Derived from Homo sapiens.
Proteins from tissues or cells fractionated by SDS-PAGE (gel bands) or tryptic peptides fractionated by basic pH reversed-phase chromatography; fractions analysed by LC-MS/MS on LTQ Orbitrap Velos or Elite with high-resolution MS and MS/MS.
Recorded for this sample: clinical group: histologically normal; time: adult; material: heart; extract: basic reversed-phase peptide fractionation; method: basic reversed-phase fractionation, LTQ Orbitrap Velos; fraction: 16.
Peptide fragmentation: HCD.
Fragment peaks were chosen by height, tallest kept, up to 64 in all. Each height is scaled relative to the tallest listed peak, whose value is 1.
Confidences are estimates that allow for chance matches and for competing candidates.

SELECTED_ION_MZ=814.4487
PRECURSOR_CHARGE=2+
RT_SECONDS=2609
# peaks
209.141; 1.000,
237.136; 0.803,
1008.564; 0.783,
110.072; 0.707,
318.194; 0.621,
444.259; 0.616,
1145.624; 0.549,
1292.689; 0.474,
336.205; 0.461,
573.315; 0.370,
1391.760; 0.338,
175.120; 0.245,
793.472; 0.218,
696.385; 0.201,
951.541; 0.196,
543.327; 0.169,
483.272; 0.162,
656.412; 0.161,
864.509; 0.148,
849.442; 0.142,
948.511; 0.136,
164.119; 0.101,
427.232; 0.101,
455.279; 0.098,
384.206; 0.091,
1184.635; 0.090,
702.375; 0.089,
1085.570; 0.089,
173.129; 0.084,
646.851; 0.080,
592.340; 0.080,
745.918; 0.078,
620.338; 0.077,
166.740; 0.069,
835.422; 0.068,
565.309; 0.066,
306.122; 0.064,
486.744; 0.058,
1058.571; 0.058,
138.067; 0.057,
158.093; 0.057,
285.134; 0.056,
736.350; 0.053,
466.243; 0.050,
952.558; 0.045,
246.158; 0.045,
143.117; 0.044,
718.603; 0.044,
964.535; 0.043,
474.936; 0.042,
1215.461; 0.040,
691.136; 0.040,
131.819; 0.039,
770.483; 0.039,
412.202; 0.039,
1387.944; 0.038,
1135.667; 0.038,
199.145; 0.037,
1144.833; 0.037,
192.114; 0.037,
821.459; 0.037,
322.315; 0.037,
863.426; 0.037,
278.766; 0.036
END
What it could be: {"HVVFHGSAHLVPTAR": "99%"}
Precursor error: +5.3 ppm
Matched intensity: 85%
Bonds covered: 13 of 14
Protein match: Obscurin-like protein 1 (OBSL1, O75147)
Location: 603-617
Protein's organism: Homo sapiens
Measured neutral mass: 1626.883 Da
Order taken from the database: P12-T13
Matched peaks: H immonium 110.072 | y1-NH3 158.093 | y1 175.120 | int(VV) 199.145 | a2 209.141 | b2 237.136 | y2 246.158 | int(FH) 285.134 | b3-H2O 318.194 | b3 336.205 | int(VFH) 384.206 | y4-NH3 427.232 | y4 444.259 | a4 455.279 | b4 483.272 | b9 2+ 486.744 | y5 543.327 | y11 2+ 573.315 | a5 592.340 | b5 620.338 | y12 2+ 646.851 | y6 656.412 | y13 2+ 696.385 | y14 2+ 745.918 | y7 793.472 | b8 835.422 | y8 864.509 | y9 951.541 | y10 1008.564 | b10 1085.570 | y11 1145.624 | b11 1184.635 | y12 1292.689 | y13 1391.760